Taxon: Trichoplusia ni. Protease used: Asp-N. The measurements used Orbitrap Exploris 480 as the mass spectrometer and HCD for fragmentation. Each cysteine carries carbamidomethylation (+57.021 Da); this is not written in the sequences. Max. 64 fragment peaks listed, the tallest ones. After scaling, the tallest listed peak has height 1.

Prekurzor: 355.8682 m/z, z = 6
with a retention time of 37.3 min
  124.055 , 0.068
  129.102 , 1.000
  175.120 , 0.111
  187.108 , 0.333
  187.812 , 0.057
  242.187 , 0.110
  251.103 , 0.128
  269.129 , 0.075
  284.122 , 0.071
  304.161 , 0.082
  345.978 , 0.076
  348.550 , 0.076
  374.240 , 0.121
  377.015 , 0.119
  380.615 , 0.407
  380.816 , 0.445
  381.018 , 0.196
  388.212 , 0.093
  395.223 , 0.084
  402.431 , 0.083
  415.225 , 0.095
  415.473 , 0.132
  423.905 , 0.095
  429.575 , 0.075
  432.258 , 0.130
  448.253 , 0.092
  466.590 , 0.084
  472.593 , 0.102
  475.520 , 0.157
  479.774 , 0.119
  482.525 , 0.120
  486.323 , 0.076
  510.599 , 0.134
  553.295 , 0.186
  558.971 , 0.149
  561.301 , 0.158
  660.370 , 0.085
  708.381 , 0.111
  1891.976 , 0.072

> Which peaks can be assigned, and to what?
175.120 (y1 +R); 304.161 (y2 +E); 432.258 (y3 +K); 561.301 (y4 +E); 660.370 (y5 +V); 348.550 (y8(3+) +RVK); 429.575 (y10(3+) +NE); 708.381 (y11(2+) +E); 472.593 (y11(3+)); 558.971 (y13(3+) +KM); 415.225 (b10(3+)); 187.108 (a2)

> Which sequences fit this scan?
  DVKIKMENERVKVEKER | secure

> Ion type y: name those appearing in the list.
y1, y2, y3, y4, y5, y8, y10, y11 and y13.

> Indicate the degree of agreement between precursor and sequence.
Calculated m/z: 355.8677; error: +1.3 ppm.

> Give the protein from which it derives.
Uncharacterized protein LOC113496134 (LOC113496134, A0A7E5VRY9), residues 277 to 293.

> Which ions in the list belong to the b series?
b10.